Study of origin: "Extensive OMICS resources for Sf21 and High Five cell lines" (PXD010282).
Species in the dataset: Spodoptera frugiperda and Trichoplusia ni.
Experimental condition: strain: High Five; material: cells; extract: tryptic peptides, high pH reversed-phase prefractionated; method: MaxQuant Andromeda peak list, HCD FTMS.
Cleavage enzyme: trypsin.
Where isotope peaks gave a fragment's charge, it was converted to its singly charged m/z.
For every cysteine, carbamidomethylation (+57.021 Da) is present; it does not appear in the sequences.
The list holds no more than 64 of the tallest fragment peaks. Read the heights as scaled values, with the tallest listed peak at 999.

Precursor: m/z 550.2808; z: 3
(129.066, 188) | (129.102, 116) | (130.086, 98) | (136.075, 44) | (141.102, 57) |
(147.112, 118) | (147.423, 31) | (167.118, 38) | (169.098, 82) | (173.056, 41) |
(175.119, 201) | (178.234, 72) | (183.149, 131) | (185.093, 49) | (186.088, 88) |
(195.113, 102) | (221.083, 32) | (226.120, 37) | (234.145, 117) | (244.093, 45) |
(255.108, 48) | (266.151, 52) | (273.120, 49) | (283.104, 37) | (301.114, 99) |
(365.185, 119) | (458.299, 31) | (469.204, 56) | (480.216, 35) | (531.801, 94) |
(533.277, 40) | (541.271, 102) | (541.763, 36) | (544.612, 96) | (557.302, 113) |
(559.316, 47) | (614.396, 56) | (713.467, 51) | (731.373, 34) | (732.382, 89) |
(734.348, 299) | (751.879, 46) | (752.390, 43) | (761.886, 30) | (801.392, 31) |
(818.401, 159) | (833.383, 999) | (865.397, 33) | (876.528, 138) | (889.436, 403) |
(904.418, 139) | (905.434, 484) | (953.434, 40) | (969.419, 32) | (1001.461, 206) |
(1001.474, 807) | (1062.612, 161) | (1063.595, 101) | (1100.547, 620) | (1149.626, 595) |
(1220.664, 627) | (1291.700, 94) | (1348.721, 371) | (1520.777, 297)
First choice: GAGDGAASGEYVRPLTK
How sure: 0.99
Precursor error: -0.7 ppm
Backbone bonds with an ion: 12 of 16
Stretches of unproven order: G1-A2, G9-E10, P14-T16
Assigned peaks:
(129.066, 188) b2 | (129.102, 116) y1-H2O | (130.086, 98) y1-NH3 | (136.075, 44) imm(Y) | (141.102, 57) n/a |
(147.112, 118) y1 | (147.423, 31) n/a | (167.118, 38) n/a | (169.098, 82) n/a | (173.056, 41) n/a |
(175.119, 201) n/a | (178.234, 72) n/a | (183.149, 131) n/a | (185.093, 49) n/a | (186.088, 88) b3 |
(195.113, 102) n/a | (221.083, 32) n/a | (226.120, 37) n/a | (234.145, 117) n/a | (244.093, 45) AGD internal |
(255.108, 48) n/a | (266.151, 52) n/a | (273.120, 49) a4 | (283.104, 37) b4-H2O | (301.114, 99) b4 |
(365.185, 119) n/a | (458.299, 31) y4 | (469.204, 56) n/a | (480.216, 35) n/a | (531.801, 94) y9++ |
(533.277, 40) n/a | (541.271, 102) n/a | (541.763, 36) n/a | (544.612, 96) precursor-NH3+++ | (557.302, 113) n/a |
(559.316, 47) n/a | (614.396, 56) y5 | (713.467, 51) y6 | (731.373, 34) n/a | (732.382, 89) y14++ |
(734.348, 299) n/a | (751.879, 46) n/a | (752.390, 43) n/a | (761.886, 30) n/a | (801.392, 31) n/a |
(818.401, 159) n/a | (833.383, 999) n/a | (865.397, 33) n/a | (876.528, 138) y7 | (889.436, 403) n/a |
(904.418, 139) n/a | (905.434, 484) n/a | (953.434, 40) n/a | (969.419, 32) n/a | (1001.461, 206) n/a |
(1001.474, 807) n/a | (1062.612, 161) n/a | (1063.595, 101) n/a | (1100.547, 620) n/a | (1149.626, 595) y10 |
(1220.664, 627) y11 | (1291.700, 94) y12 | (1348.721, 371) y13 | (1520.777, 297) y15